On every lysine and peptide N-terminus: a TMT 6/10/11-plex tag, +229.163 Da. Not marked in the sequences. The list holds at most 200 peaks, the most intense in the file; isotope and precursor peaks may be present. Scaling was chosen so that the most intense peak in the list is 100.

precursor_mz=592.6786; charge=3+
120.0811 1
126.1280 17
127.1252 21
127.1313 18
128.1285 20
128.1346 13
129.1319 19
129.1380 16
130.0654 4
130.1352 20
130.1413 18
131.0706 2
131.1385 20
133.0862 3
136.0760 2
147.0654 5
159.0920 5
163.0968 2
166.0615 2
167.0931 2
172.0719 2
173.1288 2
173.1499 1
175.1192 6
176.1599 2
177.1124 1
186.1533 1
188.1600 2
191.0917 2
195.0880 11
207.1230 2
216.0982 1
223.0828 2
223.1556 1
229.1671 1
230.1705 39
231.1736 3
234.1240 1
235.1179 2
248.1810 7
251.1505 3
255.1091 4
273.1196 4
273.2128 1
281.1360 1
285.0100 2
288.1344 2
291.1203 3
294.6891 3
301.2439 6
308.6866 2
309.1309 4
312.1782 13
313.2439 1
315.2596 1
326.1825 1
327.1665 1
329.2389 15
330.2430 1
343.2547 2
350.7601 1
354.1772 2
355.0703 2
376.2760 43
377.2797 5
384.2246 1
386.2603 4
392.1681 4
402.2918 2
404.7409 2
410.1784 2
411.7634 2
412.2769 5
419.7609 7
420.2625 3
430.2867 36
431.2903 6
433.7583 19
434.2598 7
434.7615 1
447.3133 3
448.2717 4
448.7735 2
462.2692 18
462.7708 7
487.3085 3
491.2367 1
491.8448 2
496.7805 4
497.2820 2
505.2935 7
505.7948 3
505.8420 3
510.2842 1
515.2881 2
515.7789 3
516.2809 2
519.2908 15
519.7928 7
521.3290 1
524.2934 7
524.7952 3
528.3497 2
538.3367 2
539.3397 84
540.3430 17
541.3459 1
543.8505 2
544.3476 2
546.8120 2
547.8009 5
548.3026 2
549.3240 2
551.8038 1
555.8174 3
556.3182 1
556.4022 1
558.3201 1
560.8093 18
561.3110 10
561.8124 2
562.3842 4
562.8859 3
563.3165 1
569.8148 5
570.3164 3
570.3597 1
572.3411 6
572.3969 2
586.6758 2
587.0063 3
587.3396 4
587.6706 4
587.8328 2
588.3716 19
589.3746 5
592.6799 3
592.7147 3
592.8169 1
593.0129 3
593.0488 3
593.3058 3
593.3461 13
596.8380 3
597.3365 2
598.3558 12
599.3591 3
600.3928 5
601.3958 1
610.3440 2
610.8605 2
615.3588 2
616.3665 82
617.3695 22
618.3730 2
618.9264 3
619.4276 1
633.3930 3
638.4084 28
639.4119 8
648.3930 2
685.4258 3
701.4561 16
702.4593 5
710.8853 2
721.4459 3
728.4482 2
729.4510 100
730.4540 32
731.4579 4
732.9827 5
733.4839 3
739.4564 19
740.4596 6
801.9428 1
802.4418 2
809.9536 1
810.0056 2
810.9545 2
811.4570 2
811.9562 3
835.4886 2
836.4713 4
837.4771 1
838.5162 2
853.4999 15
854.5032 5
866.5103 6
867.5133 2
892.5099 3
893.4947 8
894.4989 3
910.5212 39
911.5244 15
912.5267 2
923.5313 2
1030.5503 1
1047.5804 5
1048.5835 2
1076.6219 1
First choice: VTWLHGNTVYK (0.99)
Formula: C78[13C]8H132N18[15N]2O20
Monoisotopic mass: 1775.0136 Da
Precursor error: +0.2 ppm
Peak assignments: 376.2760 is y1, 539.3397 is y2, 638.4084 is y3, 739.4564 is y4, 853.4999 is y5, 910.5212 is y6, 1047.5804 is y7, 524.2934 is y7++, 329.2389 is b1, 430.2867 is b2, 616.3665 is b3, 729.4510 is b4, 866.5103 is b5, 433.7583 is b5++, 923.5313 is b6, 462.2692 is b6++, 519.2908 is b7++, 569.8148 is b8++, 521.3290 is y2-H2O, 721.4459 is y4-H2O, 835.4886 is y5-H2O, 836.4713 is y5-NH3, 892.5099 is y6-H2O, 893.4947 is y6-NH3, 1030.5503 is y7-NH3, 515.2881 is y7-H2O++, 515.7789 is y7-NH3++, 412.2769 is b2-H2O, 598.3558 is b3-H2O, 510.2842 is b7-H2O++, 560.8093 is b8-H2O++, 610.3440 is b9-H2O++, 301.2439 is a1, 402.2918 is a2, 588.3716 is a3, 701.4561 is a4, 838.5162 is a5, 586.6758 is prec-H2O+++, 587.0063 is prec-NH3+++, 592.6799 is prec+++, 167.0931 is int HG-CO, 172.0719 is int GN, 195.0880 is int HG, 216.0982 is int NT, 223.1556 is int LH-CO, 251.1505 is int LH, 255.1091 is int GNT-H2O, 273.1196 is int GNT, 288.1344 is int TW, 309.1309 is int HGN, 410.1784 is int HGNT, 136.0760 is imm. Y, 159.0920 is imm. W, 230.1705 is whole tag, 126.1280 is tag reporter, 127.1252 is tag reporter, 127.1313 is tag reporter, 128.1285 is tag reporter, 128.1346 is tag reporter, 129.1319 is tag reporter, 129.1380 is tag reporter, 130.1352 is tag reporter, 130.1413 is tag reporter, 131.1385 is tag reporter, 231.1736 is whole tag M+1, 330.2430 is b1 M+1, 377.2797 is y1 M+1, 431.2903 is b2 M+1, 434.2598 is b5++ M+1, 434.7615 is b5++ M+2, 462.7708 is b6++ M+1, 516.2809 is y7-NH3++ M+1, 519.7928 is b7++ M+1, 524.7952 is y7++ M+1, 540.3430 is y2 M+1, 541.3459 is y2 M+2, 561.3110 is b8-H2O++ M+1, 561.8124 is b8-H2O++ M+2, 570.3164 is b8++ M+1, 587.3396 is prec-NH3+++ M+1, 587.6706 is prec-NH3+++ M+2, 589.3746 is a3 M+1, 593.0129 is prec+++ M+1, 599.3591 is b3-H2O M+1, 617.3695 is b3 M+1, 618.3730 is b3 M+2, 639.4119 is y3 M+1, 702.4593 is a4 M+1, 730.4540 is b4 M+1, 731.4579 is b4 M+2, 740.4596 is y4 M+1, 837.4771 is y5-NH3 M+1, 854.5032 is y5 M+1, 867.5133 is b5 M+1, 894.4989 is y6-NH3 M+1, 911.5244 is y6 M+1, 912.5267 is y6 M+2, 1048.5835 is y7 M+1

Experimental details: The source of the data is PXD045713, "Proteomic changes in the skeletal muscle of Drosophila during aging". Material from Drosophila melanogaster was analysed. Sample conditions: run type: fraction series; strain: w1118; material: thorax (skeletal muscle), male; mixed conditions: age 1 week and 8 weeks; fraction: 15. Enzyme used for proteolysis: trypsin. The peptide ions were fragmented by HCD; the mass spectrometer was Orbitrap Fusion.